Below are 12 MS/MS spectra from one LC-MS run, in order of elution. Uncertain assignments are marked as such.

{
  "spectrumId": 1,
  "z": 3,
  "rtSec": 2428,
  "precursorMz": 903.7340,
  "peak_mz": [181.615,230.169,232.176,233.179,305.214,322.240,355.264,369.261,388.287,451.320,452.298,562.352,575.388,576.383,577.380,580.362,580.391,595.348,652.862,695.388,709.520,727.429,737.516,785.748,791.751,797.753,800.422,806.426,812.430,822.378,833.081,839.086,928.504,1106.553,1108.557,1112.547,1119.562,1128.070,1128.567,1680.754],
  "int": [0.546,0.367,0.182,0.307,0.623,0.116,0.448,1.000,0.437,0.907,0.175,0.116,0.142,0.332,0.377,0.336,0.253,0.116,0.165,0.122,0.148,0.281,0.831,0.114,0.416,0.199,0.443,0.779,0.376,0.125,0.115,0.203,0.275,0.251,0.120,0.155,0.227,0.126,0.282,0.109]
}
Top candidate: (+304.21)-K(+304.21)PS(+79.97)TS(+79.97)DDS(+79.97)DSNFEK(+304.21), about even, 55%; else (+304.21)-K(+304.21)PS(+79.97)T(+79.97)SDDS(+79.97)DSNFEK(+304.21), less likely, 25%; else other, less likely, 20%
The site of the modification is ambiguous.
Measured neutral mass: 2708.180 Da
Peak annotations under the best match:
369.26	b1++
451.32	y1+
737.52	b1+
305.21	cleaved tag
580.36	y2+
727.43	y3+
928.50	y5+
452.30	b3-H3PO4++
1112.55	y7-H3PO4+
709.52	a1+
562.35	y2-H2O+

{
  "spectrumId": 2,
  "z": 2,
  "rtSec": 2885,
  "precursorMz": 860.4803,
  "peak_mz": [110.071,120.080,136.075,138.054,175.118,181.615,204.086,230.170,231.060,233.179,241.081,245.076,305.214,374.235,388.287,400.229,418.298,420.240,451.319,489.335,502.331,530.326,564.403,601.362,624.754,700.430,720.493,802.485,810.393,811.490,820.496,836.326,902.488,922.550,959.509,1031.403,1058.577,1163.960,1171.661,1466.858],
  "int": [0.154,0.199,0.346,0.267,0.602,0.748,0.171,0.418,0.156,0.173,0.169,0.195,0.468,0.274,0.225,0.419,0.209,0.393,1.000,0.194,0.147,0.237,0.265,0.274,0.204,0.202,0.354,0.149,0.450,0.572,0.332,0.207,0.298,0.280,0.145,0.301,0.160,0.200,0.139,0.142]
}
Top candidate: (+304.21)-S(+79.97)GVAVSDGVIK(+304.21), almost certain, 99%
Modifications: a TMTpro tag on the N-terminus, phosphorylation on S1 and a TMTpro tag on K11
Monoisotopic mass: 1718.9465 Da
Share of listed intensity explained: 37%
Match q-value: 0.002
Measured neutral mass: 1718.946 Da
Residues the ladder does not order: S1-V5, S6-D7, G8-V9
Peak annotations:
451.32	y1+
811.49	parent-H3PO4++
305.21	cleaved tag
720.49	y4+
902.49	b7-H3PO4+
922.55	y6+
601.36	b4-H3PO4+
564.40	y2+
530.33	b3-H3PO4+
700.43	b5-H3PO4+
1058.58	b9-H3PO4+
959.51	b8-H3PO4+
1171.66	b10-H3PO4+

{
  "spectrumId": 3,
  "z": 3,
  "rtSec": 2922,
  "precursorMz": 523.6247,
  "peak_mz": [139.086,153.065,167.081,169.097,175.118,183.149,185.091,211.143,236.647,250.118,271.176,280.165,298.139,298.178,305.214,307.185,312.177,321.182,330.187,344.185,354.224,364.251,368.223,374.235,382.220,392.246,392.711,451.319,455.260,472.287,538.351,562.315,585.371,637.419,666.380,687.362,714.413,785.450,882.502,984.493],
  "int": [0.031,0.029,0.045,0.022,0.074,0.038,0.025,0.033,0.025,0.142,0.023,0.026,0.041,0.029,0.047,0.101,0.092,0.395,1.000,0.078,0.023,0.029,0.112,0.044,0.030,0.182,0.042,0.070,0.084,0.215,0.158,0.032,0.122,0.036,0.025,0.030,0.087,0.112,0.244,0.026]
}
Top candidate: (+304.21)-SES(-18.01)PPAELPSLR, more likely than not, 70%; else (+304.21)-S(-18.01)ESPPAELPSLR, less likely, 10%; else (+304.21)-SE(-18.01)SPPAELPSLR, less likely, 10%
The site of the modification is ambiguous.
Measured neutral mass: 1567.852 Da
Peak annotations under the best match:
882.50	y8+
472.29	y4+
392.25	b1+
585.37	y5+
785.45	y7+
714.41	y6+
455.26	y4-NH3+
175.12	y1+
305.21	cleaved tag
298.14	internal PAE
562.32	a3+
687.36	b4+
298.18	internal LPS
364.25	a1+
984.49	b7+
280.17	internal LPS-H2O
236.65	y4++
271.18	y2-NH3+

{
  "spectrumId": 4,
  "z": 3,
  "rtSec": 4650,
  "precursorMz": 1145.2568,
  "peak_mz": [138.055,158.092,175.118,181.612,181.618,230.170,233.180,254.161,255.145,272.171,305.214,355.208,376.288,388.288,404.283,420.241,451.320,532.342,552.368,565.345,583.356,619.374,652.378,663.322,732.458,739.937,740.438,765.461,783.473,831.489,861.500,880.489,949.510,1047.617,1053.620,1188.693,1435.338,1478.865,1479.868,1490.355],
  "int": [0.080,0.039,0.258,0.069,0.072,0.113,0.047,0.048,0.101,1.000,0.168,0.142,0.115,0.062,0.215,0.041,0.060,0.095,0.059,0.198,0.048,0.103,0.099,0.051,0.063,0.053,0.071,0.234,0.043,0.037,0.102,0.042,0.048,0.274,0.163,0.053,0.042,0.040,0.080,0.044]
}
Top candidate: (+304.21)-VQSLEGEK(+304.21)LS(+79.97)PK(+304.21)S(+79.97)DISPLT(+79.97)PR, almost certain, 98%
Modifications: a TMTpro tag on the N-terminus, a TMTpro tag on K8, phosphorylation on S10, a TMTpro tag on K12, phosphorylation on S13 and phosphorylation on T19
Monoisotopic mass: 3432.7530 Da
Share of listed intensity explained: 69%
Measured neutral mass: 3432.749 Da
Residues the ladder does not order: G6-K8, L9-S16, P17-T19
Peak annotations:
272.17	y2+
175.12	y1+
765.46	y7-H3PO4+
404.28	b1+
565.35	y5-H3PO4+
305.21	cleaved tag
355.21	y3-H3PO4+
376.29	a1+
619.37	b3+
861.50	b5+
255.15	y2-NH3+
652.38	y6-H3PO4+
532.34	b2+
1479.87	b8+
740.44	b8++
732.46	b4+
663.32	y5+
254.16	y2-H2O+
158.09	y1-NH3+
831.49	b10-H3PO4++

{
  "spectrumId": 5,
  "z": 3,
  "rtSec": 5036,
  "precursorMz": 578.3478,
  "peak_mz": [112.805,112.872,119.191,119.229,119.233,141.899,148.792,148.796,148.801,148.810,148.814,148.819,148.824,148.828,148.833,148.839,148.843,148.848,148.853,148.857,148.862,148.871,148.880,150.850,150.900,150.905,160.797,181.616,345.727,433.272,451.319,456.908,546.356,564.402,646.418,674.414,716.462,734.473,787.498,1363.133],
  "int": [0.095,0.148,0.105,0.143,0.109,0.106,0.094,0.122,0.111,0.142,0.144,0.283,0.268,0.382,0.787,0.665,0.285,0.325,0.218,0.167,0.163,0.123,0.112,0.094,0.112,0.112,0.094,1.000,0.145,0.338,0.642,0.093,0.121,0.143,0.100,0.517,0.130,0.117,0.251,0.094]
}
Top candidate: (+304.21)-QLQLIT(+79.97)SLK(+304.21) selected as M+1, about even, 50%; else (+304.21)-QLQLITS(+79.97)LK(+304.21) selected as M+1, about even, 50%
The site of the modification is ambiguous.
Measured neutral mass: 1732.022 Da (M+1 peak)
Peak annotations under the best match:
451.32	y1+
674.41	b3+
433.27	b1+
787.50	b4+
564.40	y2+
546.36	b2+
734.47	y4-H3PO4+
646.42	a3+

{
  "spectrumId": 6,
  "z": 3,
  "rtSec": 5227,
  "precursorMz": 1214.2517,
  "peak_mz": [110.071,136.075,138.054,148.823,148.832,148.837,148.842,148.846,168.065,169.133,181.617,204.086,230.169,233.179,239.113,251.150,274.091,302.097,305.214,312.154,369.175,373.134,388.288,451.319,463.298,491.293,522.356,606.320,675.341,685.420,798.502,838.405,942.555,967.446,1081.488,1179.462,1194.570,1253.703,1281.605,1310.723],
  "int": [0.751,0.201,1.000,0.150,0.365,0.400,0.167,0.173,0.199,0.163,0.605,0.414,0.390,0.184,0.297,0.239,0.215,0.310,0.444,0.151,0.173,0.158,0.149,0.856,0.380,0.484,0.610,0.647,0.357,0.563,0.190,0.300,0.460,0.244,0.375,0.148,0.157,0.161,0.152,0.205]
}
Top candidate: (+304.21)-WDS(+79.97)YENLSADGEVLHTQGPVDGSLYAK(+304.21) selected as M+1, almost certain, 99%
Modifications: a TMTpro tag on the N-terminus, phosphorylation on S3 and a TMTpro tag on K27
Monoisotopic mass: 3638.7427 Da
Share of listed intensity explained: 66%
Measured neutral mass: 3639.733 Da (M+1 peak)
Residues the ladder does not order: S3-N6, L7-Q17, P19-D21, G22-S23
Peak annotations:
451.32	y1+
110.07	immonium H
606.32	b2+
522.36	y2+
685.42	y3+
491.29	b1+
942.56	y6+
305.21	cleaved tag
463.30	a1+
1081.49	b6-H3PO4+
675.34	b3-H3PO4+
302.10	internal DGE
838.41	b4-H3PO4+
239.11	internal HT
967.45	b5-H3PO4+
251.15	internal LH
1310.72	y10+
136.08	immonium Y
798.50	y4+
369.18	internal GPVD
1253.70	y9+
373.13	internal ADGE
1194.57	b7-H3PO4+
1281.61	b8-H3PO4+
312.15	internal PVD
1179.46	b6+

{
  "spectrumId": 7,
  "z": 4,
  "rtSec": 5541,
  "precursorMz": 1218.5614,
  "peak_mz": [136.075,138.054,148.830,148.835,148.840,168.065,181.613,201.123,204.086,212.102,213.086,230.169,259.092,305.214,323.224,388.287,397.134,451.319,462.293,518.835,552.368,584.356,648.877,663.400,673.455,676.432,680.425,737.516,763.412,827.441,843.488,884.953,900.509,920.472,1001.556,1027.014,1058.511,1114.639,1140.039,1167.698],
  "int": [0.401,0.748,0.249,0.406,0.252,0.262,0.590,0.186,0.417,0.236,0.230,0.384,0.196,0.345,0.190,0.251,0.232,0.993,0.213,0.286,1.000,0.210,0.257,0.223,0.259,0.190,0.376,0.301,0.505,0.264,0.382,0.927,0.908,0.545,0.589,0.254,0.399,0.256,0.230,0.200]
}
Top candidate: (+304.21)-K(+304.21)GELMENDQDAM(+15.99)EYSS(+79.97)EEEEVDLQT(+79.97)ALTGYQTK(+304.21) selected as M+1, about even, 40%; else (+304.21)-K(+304.21)GELMENDQDAM(+15.99)EYS(+79.97)S(+79.97)EEEEVDLQTALTGYQTK(+304.21) selected as M+1, less likely, 25%; else (+304.21)-K(+304.21)GELMENDQDAM(+15.99)EYS(+79.97)SEEEEVDLQT(+79.97)ALTGYQTK(+304.21) selected as M+1, less likely, 20%; else other, less likely, 15%
The site of the modification is ambiguous.
Measured neutral mass: 4870.216 Da (M+1 peak)
Peak annotations under the best match:
552.37	y2+
451.32	y1+
884.95	b10++
900.51	y5+
1001.56	y6+
920.47	b11++
763.41	b8++
136.08	immonium Y
1058.51	b13++
843.49	y4+
680.43	y3+
305.21	cleaved tag
737.52	b1+
518.84	b4++
827.44	b9++
648.88	b6++
1114.64	y7+
1140.04	b14++
663.40	y3-NH3+
462.29	b3++
584.36	b5++
1167.70	b5+
259.09	internal EE

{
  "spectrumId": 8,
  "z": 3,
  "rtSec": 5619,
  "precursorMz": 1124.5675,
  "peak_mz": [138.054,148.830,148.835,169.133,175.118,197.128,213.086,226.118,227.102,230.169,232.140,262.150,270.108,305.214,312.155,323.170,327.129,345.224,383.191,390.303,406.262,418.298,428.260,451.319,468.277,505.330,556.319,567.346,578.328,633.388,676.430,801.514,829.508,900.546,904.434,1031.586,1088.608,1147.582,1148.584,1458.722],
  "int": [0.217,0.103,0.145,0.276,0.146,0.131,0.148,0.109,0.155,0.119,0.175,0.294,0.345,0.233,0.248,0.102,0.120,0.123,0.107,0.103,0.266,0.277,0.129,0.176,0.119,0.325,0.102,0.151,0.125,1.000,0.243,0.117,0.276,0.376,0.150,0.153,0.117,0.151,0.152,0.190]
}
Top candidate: (+304.21)-TVQPVAMGPDGLPVDASSVSNNYIQT(+79.97)LGR selected as M+1, highly likely, 85%; else other, less likely, 15%
Modifications: a TMTpro tag on the N-terminus and phosphorylation on T26
Monoisotopic mass: 3369.6601 Da
Share of listed intensity explained: 67%
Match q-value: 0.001
Measured neutral mass: 3370.681 Da (M+1 peak)
Residues the ladder does not order: P4-V5, P9-T26
Peak annotations:
633.39	b3+
900.55	b6+
270.11	internal GPD
505.33	b2+
829.51	b5+
169.13	internal PV-CO
406.26	b1+
312.16	internal PVD
305.21	cleaved tag
232.14	y2+
1031.59	b7+
1148.58	y10-H3PO4+ iso1
1147.58	y10-H3PO4+
213.09	internal PD
175.12	y1+
197.13	internal PV
428.26	y4-H3PO4+
345.22	y3+
327.13	internal GPDG
801.51	a5+
1088.61	b8+
226.12	internal QP
383.19	internal PDGL
556.32	y5-H3PO4+

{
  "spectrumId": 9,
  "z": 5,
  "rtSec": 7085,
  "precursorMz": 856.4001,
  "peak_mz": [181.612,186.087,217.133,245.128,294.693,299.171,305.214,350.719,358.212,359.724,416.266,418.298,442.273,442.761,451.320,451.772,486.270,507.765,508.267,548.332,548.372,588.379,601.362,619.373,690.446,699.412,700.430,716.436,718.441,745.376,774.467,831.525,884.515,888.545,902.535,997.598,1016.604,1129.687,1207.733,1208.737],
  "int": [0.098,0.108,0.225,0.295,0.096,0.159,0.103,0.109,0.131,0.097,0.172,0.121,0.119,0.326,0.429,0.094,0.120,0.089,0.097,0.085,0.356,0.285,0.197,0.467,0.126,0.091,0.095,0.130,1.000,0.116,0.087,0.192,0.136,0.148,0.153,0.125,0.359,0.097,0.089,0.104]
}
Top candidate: (+304.21)-LGGSVLGQIPFLQNC(+57.02)EDEDS(+79.97)DEDDELDSVQHK(+304.21) selected as M+1, highly likely, 85%; else other, less likely, 15%
Modifications: a TMTpro tag on the N-terminus, carbamidomethylation on C15, phosphorylation on S20 and a TMTpro tag on K32
Monoisotopic mass: 4275.9652 Da
Share of listed intensity explained: 73%
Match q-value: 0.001
Measured neutral mass: 4276.964 Da (M+1 peak)
Residues the ladder does not order: G2-S4, P10-E22, D23-D27, S28-V29
Peak annotations:
718.44	b5+
619.37	b4+
451.32	y1+
1016.60	b8+
245.13	internal PF
588.38	y2+
217.13	internal PF-CO
601.36	b4-H2O+
831.53	b6+
299.17	internal LGQ
902.54	y5+
888.55	b7+
358.21	internal IPF
716.44	y3+
690.45	a5+
418.30	b1+
486.27	internal QIPF
745.38	y10++
186.09	internal GQ
1208.74	b10-H2O+
305.21	cleaved tag
1129.69	b9+
294.69	y2++
700.43	b5-H2O+
451.77	y5++
699.41	y3-NH3+

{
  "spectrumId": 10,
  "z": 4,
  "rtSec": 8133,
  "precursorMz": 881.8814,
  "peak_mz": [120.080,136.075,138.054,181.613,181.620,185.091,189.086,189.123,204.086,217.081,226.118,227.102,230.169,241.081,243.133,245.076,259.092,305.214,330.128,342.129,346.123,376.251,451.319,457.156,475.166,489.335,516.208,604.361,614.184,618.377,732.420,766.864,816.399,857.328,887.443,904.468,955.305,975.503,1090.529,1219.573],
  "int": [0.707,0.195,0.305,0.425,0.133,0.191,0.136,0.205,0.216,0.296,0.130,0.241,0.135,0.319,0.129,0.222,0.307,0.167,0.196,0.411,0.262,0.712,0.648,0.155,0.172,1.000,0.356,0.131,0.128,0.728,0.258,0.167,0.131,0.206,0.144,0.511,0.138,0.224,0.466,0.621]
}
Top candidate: (+304.21)-ALENGDADEPS(+79.97)FSDPEDFVDDVSEEELLG, about even, 50%; else (+304.21)-ALENGDADEPSFSDPEDFVDDVS(+79.97)EEELLG, less likely, 25%; else (+304.21)-ALENGDADEPSFS(+79.97)DPEDFVDDVSEEELLG, less likely, 15%
The site of the modification is ambiguous.
Measured neutral mass: 3523.496 Da
Peak annotations under the best match:
489.34	b2+
618.38	b3+
376.25	b1+
120.08	immonium F
1219.57	b9+
904.47	b6+
1090.53	b8+
342.13	internal DEP
241.08	internal EE-H2O
259.09	internal EE
217.08	internal SE
346.12	internal SEE
732.42	b4+
227.10	internal EP
975.50	b7+
245.08	internal DE
189.12	y2+
330.13	internal VDD
475.17	internal SEEE
305.21	cleaved tag
457.16	internal DPED
887.44	b6-NH3+
189.09	internal SE-CO
243.13	internal LE
614.18	internal PS(+79.97)FSD

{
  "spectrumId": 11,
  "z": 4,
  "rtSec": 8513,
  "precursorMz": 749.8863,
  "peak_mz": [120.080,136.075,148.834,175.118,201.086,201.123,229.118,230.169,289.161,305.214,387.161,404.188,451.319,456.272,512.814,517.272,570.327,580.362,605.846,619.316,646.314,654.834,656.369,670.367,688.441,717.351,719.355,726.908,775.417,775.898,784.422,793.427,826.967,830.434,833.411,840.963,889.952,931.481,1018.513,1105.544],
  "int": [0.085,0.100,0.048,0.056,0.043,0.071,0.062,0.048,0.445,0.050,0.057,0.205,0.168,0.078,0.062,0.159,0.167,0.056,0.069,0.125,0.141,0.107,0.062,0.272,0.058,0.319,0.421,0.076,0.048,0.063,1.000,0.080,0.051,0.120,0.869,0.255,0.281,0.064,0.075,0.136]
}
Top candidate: (+304.21)-GGLRPGS(+79.97)LDAEIDLLSSTLAELN(+0.98)GGR, highly likely, 90%
Modifications: a TMTpro tag on the N-terminus, phosphorylation on S7 and deamidation on N23
Monoisotopic mass: 2995.5188 Da
Share of listed intensity explained: 89%
Measured neutral mass: 2995.516 Da
Residues the ladder does not order: G1-R4, P5-D9
Peak annotations:
784.42	b13-H3PO4++
833.41	b13++
289.16	y3+
719.36	b11++
717.35	y7+
889.95	b14++
670.37	b11-H3PO4++
840.96	b14-H3PO4++
404.19	y4+
570.33	b9-H3PO4++
517.27	y5+
646.31	y6+
1105.54	y11+
619.32	b9++
830.43	y8+
654.83	b10++
456.27	b7-H3PO4++
726.91	b12-H3PO4++
1018.51	y10+
201.12	internal LS
605.85	b10-H3PO4++
931.48	y9+
775.90	b12++
229.12	internal LD
512.81	b8-H3PO4++
688.44	b4+
387.16	y4-NH3+
175.12	y1+
305.21	cleaved tag
201.09	internal AE

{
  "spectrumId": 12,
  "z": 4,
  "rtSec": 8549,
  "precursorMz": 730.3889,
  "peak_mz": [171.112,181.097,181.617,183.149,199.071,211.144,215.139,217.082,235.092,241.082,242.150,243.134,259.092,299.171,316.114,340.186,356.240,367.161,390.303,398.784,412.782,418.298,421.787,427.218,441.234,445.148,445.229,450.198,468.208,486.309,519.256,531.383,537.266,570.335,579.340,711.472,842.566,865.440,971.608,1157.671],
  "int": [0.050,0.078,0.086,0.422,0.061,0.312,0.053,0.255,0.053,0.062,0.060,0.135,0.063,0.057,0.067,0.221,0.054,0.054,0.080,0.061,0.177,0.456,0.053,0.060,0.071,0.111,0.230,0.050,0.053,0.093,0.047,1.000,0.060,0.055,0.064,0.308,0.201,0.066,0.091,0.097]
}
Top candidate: (+304.21)-IIPTLEEGLQLPS(+79.97)PTATSQLPLES, about even, 55%; else (+304.21)-IIPTLEEGLQLPSPTATS(+79.97)QLPLES, less likely, 15%; else (+304.21)-IIPTLEEGLQLPSPTAT(+79.97)SQLPLES, less likely, 10%; else (+304.21)-IIPTLEEGLQLPSPT(+79.97)ATSQLPLES, less likely, 5%
The site of the modification is ambiguous.
Measured neutral mass: 2917.526 Da
Peak annotations under the best match:
531.38	b2+
418.30	b1+
183.15	internal IP-CO
211.14	internal IP
711.47	b4-H2O+
217.08	y2-H2O+
445.23	y4+
340.19	internal PLE
842.57	b5+
243.13	internal LE
1157.67	b8+
971.61	b6+
390.30	a1+
441.23	internal PTLE
316.11	internal EEG
259.09	internal EE
241.08	internal EE-H2O
427.22	y4-H2O+
242.15	internal LQ
299.17	internal GLQ
235.09	y2+
215.14	internal TL
171.11	internal GL

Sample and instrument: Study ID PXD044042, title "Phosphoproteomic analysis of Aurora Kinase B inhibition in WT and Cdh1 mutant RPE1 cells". In terms of species, the sample is from Homo sapiens. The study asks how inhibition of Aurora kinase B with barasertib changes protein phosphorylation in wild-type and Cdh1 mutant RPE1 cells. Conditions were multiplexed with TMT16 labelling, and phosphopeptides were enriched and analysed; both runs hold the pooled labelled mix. Experimental condition: strain: RPE1; material: cells; tmt mix: wild type and Cdh1 mutant, barasertib and untreated. The protease here was trypsin. MS2 spectra: HCD, acquired on Orbitrap Eclipse.